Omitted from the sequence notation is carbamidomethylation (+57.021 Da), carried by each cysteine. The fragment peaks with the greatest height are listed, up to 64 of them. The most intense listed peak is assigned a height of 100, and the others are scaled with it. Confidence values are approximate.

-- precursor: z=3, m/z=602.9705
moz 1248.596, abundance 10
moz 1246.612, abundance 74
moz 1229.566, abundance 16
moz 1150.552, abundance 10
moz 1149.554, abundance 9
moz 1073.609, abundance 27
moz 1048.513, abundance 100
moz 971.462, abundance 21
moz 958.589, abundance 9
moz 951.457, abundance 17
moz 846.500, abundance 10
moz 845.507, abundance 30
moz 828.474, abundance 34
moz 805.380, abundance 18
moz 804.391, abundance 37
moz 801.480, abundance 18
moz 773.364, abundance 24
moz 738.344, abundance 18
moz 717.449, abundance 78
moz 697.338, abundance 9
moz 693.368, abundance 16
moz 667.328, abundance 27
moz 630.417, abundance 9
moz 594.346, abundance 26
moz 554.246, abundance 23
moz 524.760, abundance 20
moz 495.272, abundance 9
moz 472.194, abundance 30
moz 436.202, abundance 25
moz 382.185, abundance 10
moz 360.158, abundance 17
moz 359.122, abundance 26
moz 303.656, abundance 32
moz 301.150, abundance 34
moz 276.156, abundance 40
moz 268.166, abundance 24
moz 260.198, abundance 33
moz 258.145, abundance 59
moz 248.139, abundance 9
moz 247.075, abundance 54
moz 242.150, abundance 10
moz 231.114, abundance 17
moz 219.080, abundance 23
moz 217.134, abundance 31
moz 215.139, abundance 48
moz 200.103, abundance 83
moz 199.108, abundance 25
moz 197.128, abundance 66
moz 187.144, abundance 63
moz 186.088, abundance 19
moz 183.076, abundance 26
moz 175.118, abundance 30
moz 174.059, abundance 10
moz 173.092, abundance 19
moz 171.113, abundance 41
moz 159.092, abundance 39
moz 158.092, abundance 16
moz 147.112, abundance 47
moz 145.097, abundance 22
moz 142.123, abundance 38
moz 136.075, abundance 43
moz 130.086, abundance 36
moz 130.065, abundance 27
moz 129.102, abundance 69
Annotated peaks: 129.102: y1-H2O; 130.086: y1-NH3; 136.075: Imm-Y; 147.112: y1; 187.144: a2; 197.128: b2-H2O; 215.139: b2; 258.145: y2-H2O; 268.166: b3-H2O; 276.156: y2; 301.150: int TAQ; 382.185: int PFH; 495.272: int PFHL; 524.760: y8²⁺; 554.246: y4; 667.328: y5; 693.368: int PTPFHL; 697.338: y11²⁺; 773.364: int PFHLYD; 804.391: y6; 951.457: y7; 1048.513: y8; 1149.554: y9; 1150.552: y9 isotope; 1229.566: y10-NH3; 1246.612: y10
Best candidate: ITAQFPTPFHLYDEK, probability 0.90
Mods: none; Chemical formula: C86H123N19O24; Theoretical neutral mass: 1805.8988 Da; Error: -5.1 ppm; Matched intensity: 48%; Organism: Streptococcus mutans; Neutral mass: 1805.890 Da; Order taken from the database: I1-T2, A3-Q4, Y12-D13
Probable co-eluting peptide: MDLQSSLAVLK (2+, m/z 602.83): 247.075: b2; 260.198: y2; 360.158: b3; 630.417: y6; 717.449: y7; 845.507: y8; 958.589: y9

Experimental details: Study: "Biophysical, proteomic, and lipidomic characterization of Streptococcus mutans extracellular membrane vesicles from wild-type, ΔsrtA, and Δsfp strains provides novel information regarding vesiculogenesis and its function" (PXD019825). Source organism: Streptococcus mutans serotype C. Conditions of this sample: material: cytoplasmic membrane; medium: Terleckyj defined medium; genotype: wild type. Proteins were proteolysed with trypsin. Recorded on Q Exactive HF.